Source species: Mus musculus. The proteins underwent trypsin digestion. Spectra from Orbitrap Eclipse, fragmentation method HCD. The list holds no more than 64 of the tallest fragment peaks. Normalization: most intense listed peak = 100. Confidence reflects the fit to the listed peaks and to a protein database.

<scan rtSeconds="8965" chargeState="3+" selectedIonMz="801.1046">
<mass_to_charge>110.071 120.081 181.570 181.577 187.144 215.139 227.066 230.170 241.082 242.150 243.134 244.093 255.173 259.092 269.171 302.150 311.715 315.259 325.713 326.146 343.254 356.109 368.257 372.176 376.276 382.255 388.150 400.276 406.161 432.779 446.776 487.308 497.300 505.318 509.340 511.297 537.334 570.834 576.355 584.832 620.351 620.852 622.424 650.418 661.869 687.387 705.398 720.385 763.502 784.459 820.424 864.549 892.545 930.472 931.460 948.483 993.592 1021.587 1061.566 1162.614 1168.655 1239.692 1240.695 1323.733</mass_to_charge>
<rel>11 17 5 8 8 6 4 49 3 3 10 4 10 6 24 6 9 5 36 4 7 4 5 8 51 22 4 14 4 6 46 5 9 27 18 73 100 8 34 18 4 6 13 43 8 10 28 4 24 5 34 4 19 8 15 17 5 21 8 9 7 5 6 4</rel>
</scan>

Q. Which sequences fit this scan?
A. (tmt)-LGHILEEFATLQDEAEK(tmt)
Confidence: very strong
Close rivals: none in contention

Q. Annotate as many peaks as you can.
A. 110.071 [Imm-H]; 120.081 [Imm-F]; 187.144 [internal-TL-CO]; 215.139 [internal-TL]; 230.170 [tag ion]; 241.082 [internal-EE-H2O]; 242.150 [internal-LQ]; 243.134 [internal-LE]; 244.093 [internal-QD]; 259.092 [internal-EE]; 269.171 [b3^2+]; 315.259 [a1]; 325.713 [b4^2+]; 343.254 [b1]; 372.176 [internal-LEE]; 376.276 [y1]; 382.255 [b5^2+]; 388.150 [internal-EEF-H2O]; 400.276 [b2]; 406.161 [internal-EEF]; 446.776 [b6^2+]; 487.308 [y2-H2O]; 505.318 [y2]; 509.340 [a3]; 511.297 [b7^2+]; 537.334 [b3]; 576.355 [y3]; 584.832 [b8^2+]; 620.351 [b9^2+]; 620.852 [b9^2+ isotope]; 622.424 [a4]; 650.418 [b4]; 661.869 [b10-H2O^2+]; 687.387 [y4-H2O]; 705.398 [y4]; 763.502 [b5]; 820.424 [y5]; 864.549 [a6]; 892.545 [b6]; 930.472 [y6-H2O]; 931.460 [y6-NH3]; 948.483 [y6]; 993.592 [a7]; 1021.587 [b7]; 1061.566 [y7]; 1162.614 [y8]; 1168.655 [b8]; 1239.692 [b9]; 1240.695 [b9 isotope]

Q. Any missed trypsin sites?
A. Missed sites: 0.